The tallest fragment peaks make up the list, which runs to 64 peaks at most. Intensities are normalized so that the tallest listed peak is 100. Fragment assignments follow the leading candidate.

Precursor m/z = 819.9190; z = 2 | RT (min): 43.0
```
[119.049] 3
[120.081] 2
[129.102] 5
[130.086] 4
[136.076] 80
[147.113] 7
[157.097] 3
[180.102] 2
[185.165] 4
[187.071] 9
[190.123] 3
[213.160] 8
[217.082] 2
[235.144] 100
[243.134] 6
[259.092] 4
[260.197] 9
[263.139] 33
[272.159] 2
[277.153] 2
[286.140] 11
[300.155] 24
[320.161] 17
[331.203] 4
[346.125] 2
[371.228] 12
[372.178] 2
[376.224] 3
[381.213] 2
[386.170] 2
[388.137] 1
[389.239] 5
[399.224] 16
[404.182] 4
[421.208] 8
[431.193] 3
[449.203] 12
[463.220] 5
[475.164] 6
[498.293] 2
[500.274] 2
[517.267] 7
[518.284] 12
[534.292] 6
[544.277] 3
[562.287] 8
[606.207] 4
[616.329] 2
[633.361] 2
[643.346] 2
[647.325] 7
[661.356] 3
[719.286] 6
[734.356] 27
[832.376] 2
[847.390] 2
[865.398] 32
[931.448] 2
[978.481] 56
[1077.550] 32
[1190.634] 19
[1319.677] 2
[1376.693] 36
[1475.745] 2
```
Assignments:
a2 235.144
immonium Y 136.076
y8 978.481
y12 1376.693
b2 263.139
y9 1077.550
y7 865.398
y6 734.356
GEL internal 300.155
y10 1190.634
b3 320.161
VGEL internal 399.224
y3-H2O 371.228
b4 449.203
y4 518.284
VGE internal 286.140
y2 260.197
GE internal 187.071
a4 421.208
b5 562.287
LV internal 213.160
y1 147.113
y5 647.325
SEEE internal 475.164
a5 534.292
EL internal 243.134
y1-H2O 129.102
y3 389.239
y1-NH3 130.086
LV-CO internal 185.165
EE internal 259.092
b5-H2O 544.277
b4-H2O 431.193
b6 661.356
VG internal 157.097
SEE internal 346.125
b6-H2O 643.346
EEL internal 372.178
SE internal 217.082
y7-H2O 847.390
y4-H2O 500.274
y11 1319.677
a6 633.361
EEE internal 388.137
Assignment: YVGELVLMSEEELK
Est. probability: 0.99
Explained intensity: 92%
Cleavages seen: 12 of 13
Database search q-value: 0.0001
From protein: DNA-directed RNA polymerase subunit alpha (rpoA, P56001)
Protein positions: 281-294
Precursor neutral mass: 1637.823 Da
Order not shown by the fragments: Y1-V2

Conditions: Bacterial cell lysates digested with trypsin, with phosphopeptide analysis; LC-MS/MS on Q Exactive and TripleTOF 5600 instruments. Proteolysis: trypsin.